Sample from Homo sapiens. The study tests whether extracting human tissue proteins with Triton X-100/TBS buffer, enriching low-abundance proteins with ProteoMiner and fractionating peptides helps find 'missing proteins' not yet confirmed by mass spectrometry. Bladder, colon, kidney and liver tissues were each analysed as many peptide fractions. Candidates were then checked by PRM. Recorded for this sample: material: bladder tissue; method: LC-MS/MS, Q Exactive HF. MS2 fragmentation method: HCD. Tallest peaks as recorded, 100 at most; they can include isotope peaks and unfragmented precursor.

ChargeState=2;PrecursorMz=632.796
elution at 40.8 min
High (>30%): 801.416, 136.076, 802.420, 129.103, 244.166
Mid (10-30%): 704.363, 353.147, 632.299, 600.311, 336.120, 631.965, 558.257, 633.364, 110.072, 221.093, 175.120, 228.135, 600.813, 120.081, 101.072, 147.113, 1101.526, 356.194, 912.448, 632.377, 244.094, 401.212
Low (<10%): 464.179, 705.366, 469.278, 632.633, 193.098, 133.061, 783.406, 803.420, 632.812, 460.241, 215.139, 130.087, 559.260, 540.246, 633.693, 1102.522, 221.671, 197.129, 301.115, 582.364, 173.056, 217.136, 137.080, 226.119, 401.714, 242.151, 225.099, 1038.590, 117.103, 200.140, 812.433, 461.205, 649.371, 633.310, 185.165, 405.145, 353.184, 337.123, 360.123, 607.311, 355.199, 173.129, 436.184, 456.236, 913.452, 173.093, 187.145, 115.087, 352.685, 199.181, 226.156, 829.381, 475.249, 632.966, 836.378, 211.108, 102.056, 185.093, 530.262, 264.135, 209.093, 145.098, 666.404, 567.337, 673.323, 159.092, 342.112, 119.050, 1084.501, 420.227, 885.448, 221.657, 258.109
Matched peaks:
imm Q	101.072
imm E	102.056
imm F	120.081
y1-H2O+	129.103
y1-NH3+	130.087
imm Y	136.076
imm Y M+1	137.080
y1+	147.113
GD internal	173.056
a2+	193.098
b2+	221.093
QP internal	226.119
y2-H2O+	226.156
DQ internal	244.094
y2+	244.166
GDQ internal	301.115
b3+	336.120
b3+ M+1	337.123
y6++	352.685
y3-H2O+	355.199
y7++	401.212
y7++ M+1	401.714
a4+	436.184
y8-H2O++	456.236
y4+	460.241
PFSE internal	461.205
b4+	464.179
PPFSE internal	558.257
PPFSE internal M+1	559.260
y5+	607.311
y6+	704.363
y6+ M+1	705.366
y7-H2O+	783.406
y7+	801.416
y7+ M+1	802.420
y7+ M+2	803.420
y8-NH3+	912.448
y8-NH3+ M+1	913.452
y10-NH3+	1084.501
y10+	1101.526
y10+ M+1	1102.522
Putative peptide: YGDQPPFSEPK
Confidence: very high, 99%
PTMs: none
Monoisotopic mass: 1263.5772 Da
Backbone bonds with an ion: 9 of 10
Protein match: Ubiquitin conjugation factor E4 B (UBE4B, O95155)
Position in protein: 742-752
Measured neutral mass: 1263.577 Da
Order taken from the database: S8-E9